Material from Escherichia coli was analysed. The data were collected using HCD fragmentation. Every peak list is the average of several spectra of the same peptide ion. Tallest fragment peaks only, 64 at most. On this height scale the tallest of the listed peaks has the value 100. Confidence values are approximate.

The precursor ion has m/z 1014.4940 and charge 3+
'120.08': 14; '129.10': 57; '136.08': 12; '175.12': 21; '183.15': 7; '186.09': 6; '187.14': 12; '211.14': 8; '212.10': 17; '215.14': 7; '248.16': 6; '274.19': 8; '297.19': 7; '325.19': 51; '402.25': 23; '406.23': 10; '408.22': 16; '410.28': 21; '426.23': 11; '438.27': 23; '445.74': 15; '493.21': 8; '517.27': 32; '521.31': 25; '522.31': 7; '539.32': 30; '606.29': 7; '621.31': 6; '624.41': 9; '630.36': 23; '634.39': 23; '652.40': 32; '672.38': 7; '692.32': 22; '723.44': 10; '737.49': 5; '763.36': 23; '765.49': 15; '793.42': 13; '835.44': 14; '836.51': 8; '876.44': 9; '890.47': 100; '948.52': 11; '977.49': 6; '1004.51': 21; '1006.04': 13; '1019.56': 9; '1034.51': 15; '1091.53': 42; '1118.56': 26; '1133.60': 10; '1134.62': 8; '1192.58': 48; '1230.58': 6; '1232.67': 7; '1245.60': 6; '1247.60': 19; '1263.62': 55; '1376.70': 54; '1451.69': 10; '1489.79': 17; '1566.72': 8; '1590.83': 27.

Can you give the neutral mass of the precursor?
Neutral mass: 3040.460 Da; formula: (m/z − 1.00728) × 3.

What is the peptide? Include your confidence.
TLKPTMYIANVNEDGFENNPYLDQVR - near certain

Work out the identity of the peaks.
{"120.08": "immonium F", "136.08": "immonium Y", "175.12": "y1", "186.09": "AN internal", "187.14": "a2", "212.10": "NP internal", "215.14": "b2", "274.19": "y2", "402.25": "y3", "445.74": "y7++", "493.21": "PTMY internal", "517.27": "y4", "606.29": "PTMYI internal", "630.36": "y5", "672.38": "b6", "793.42": "y6", "835.44": "b7", "890.47": "y7", "948.52": "b8", "1004.51": "y8", "1019.56": "b9", "1118.56": "y9", "1133.60": "b10", "1134.62": "b10 iso1", "1230.58": "y10-NH3", "1232.67": "b11", "1247.60": "y10", "1451.69": "y12", "1566.72": "y13"}

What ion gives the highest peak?
m/z 890.47, ion y7, the last 7 residues (PYLDQVR), charge 1+.

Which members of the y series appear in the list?
y1, y2, y3, y4, y5, y6, y7, y8, y9, y10, y12 and y13.

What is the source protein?
Ribosome-binding ATPase YchF (ychF, P0ABU2), residues 198 to 223.

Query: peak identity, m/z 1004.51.
At m/z 1004.51: y8, corresponding to the last 8 residues (NPYLDQVR), charge 1+.